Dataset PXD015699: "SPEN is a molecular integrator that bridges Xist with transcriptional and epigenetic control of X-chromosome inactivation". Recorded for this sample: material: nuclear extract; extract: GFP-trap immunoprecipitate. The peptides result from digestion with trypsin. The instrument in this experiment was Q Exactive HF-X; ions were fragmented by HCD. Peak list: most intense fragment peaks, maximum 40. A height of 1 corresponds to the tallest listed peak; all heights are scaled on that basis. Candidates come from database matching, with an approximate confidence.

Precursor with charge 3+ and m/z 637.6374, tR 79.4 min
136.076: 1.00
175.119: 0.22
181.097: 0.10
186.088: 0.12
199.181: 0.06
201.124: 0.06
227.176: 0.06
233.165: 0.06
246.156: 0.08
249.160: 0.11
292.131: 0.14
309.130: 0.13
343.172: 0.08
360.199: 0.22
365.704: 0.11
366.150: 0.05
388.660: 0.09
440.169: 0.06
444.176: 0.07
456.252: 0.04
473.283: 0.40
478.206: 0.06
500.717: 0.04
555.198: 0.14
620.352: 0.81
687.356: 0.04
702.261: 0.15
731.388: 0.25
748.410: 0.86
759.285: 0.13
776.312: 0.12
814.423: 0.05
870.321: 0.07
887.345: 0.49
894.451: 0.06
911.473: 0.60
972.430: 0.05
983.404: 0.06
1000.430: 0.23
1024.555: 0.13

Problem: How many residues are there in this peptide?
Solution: 16 residues long.

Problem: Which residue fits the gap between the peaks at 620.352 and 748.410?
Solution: A difference of 128.058 is observed; it matches glutamine (Q), residue mass 128.059.

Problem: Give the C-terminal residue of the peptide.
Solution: It is arginine (R).

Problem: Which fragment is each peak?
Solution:
immonium Y 136.08
y1 175.12
GQ internal 186.09
y2 246.16
YQ internal 292.13
b3 309.13
y3-NH3 343.17
y3 360.20
b4 440.17
b8++ 444.18
y4-NH3 456.25
y4 473.28
b9++ 500.72
b5 555.20
y5 620.35
b6 702.26
y6-NH3 731.39
y6 748.41
b7 759.29
b8-NH3 870.32
b8 887.35
y7-NH3 894.45
y7 911.47
a9 972.43
b9-NH3 983.40
b9 1000.43
y8 1024.56

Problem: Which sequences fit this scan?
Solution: GNHMDFGQLYQFLNAR
Assignment confidence: 99%

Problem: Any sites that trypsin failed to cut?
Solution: Missed sites: 0.